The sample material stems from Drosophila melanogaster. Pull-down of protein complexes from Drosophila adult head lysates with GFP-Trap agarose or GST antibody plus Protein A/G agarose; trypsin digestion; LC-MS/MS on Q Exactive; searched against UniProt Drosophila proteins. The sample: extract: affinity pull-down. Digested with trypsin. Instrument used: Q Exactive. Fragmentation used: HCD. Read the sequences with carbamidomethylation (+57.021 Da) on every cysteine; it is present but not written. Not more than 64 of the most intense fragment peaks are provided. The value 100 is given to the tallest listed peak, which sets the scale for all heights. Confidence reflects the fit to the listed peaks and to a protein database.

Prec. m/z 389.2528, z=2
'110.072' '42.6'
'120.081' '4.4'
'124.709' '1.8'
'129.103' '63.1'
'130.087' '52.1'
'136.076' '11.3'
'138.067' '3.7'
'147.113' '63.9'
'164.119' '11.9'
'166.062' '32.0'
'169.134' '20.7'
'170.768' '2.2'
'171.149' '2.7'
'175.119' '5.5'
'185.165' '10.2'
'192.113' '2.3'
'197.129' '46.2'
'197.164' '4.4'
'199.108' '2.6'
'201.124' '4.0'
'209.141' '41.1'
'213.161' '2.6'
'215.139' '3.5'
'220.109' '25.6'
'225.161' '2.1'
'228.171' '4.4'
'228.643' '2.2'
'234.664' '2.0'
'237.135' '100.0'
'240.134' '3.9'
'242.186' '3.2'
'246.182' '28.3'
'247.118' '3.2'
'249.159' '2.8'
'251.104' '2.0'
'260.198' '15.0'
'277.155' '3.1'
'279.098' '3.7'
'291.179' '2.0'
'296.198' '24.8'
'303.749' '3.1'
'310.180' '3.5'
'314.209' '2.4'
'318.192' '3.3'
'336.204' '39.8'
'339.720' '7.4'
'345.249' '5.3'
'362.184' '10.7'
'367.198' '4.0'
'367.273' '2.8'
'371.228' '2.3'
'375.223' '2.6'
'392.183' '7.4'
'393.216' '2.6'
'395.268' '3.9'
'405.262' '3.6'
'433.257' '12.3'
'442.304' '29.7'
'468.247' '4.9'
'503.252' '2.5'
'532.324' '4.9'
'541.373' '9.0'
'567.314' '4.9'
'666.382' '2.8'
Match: VHVPVVK, confident, 99%
Elemental formula: C37H64N10O8 | Mass error: +0.2 ppm | Matched intensity: 72% | Backbone bonds with an ion: 6 of 6 | From protein: MIP13653p (Dmel\CG14752, A1Z7G2) | Residues: 50-56 | Protein's organism: Drosophila melanogaster | Neutral mass: 776.491 Da | Stretches of unproven order: none
Ions assigned:
- b2, 237.135
- y1, 147.113
- y1-H2O, 129.103
- y1-NH3, 130.087
- int VP, 197.129
- imm(H), 110.072
- a2, 209.141
- b3, 336.204
- y4, 442.304
- y2, 246.182
- int VPV, 296.198
- int VP-CO, 169.134
- b4, 433.257
- y5, 541.373
- y6++, 339.720
- y3, 345.249
- b5, 532.324
- y2-H2O, 228.171
- int VPVV, 395.268
- a4, 405.262
- b3-H2O, 318.192